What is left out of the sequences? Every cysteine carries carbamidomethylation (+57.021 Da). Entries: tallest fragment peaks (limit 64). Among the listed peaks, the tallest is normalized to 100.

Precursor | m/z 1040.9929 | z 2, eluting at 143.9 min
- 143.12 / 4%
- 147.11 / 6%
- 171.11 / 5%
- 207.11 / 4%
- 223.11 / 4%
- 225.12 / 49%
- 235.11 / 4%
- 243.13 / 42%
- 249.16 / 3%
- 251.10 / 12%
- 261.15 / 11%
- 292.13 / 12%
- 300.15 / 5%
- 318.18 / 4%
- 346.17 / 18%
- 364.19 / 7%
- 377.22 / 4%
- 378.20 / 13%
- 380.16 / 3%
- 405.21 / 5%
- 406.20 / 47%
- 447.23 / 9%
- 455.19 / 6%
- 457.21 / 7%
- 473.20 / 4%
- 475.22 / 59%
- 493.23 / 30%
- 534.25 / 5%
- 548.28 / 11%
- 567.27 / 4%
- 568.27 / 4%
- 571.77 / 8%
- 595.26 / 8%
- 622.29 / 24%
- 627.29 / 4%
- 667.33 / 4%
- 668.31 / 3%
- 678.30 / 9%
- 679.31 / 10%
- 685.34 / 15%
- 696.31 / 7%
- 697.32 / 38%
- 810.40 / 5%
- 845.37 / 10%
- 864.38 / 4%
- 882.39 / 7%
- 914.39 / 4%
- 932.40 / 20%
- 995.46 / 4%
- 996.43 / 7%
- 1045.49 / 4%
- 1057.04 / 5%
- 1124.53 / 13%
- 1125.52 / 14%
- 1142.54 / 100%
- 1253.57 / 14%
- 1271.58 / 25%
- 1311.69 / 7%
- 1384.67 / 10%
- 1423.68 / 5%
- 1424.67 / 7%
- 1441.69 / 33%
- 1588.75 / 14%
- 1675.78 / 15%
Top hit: [Acetyl]-SLYSFGLEPLSCHTWNK
Assignment confidence: 99%
Formula: C95H137N23O28S | Calculated monoisotopic mass: 2079.9724 Da | Precursor error: -0.6 ppm | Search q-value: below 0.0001 | Protein: Actin-related protein 2/3 complex subunit (zgc:86896, A0A671UDP1) | Residues: 2-18 | Species: Sparus aurata | Order not fixed by the main ion series: S1-L2
Interpreted peaks:
- 143.12: GL-CO internal
- 147.11: y1
- 171.11: GL internal
- 207.11: SF-CO internal
- 223.11: YS-CO internal
- 225.12: b2-H2O
- 235.11: SF internal
- 243.13: b2
- 251.10: YS internal
- 261.15: y2
- 292.13: SFG internal
- 300.15: GLE internal
- 318.18: FGL internal
- 346.17: LYS-H2O internal
- 364.19: LYS internal
- 378.20: a3
- 405.21: SFGL internal
- 406.20: b3
- 447.23: y3
- 455.19: YSFG internal
- 475.22: b4-H2O
- 493.23: b4
- 548.28: y4
- 571.77: y9^2
- 595.26: PLSCH internal
- 622.29: b5-H2O
- 627.29: y10-H2O^2
- 667.33: y5-H2O
- 668.31: y5-NH3
- 679.31: b6-H2O
- 685.34: y5
- 696.31: PLSCHT internal
- 697.32: b6
- 810.40: b7
- 845.37: y6
- 914.39: y7-H2O
- 932.40: y7
- 1045.49: y8
- 1124.53: y9-H2O
- 1125.52: y9-H2O+i
- 1142.54: y9
- 1253.57: y10-H2O
- 1271.58: y10
- 1384.67: y11
- 1423.68: y12-H2O
- 1424.67: y12-H2O+i
- 1441.69: y12
- 1588.75: y13
- 1675.78: y14

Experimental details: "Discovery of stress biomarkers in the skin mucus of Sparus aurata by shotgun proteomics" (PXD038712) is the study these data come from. The material is from Sparus aurata. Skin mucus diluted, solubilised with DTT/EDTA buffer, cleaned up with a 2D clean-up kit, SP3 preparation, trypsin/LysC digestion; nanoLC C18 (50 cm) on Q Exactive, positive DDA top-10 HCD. Recorded for this sample: material: skin mucus; treatment: hypoxia. The protein sample was treated with trypsin for digestion. Mass spectrometer used: Q Exactive.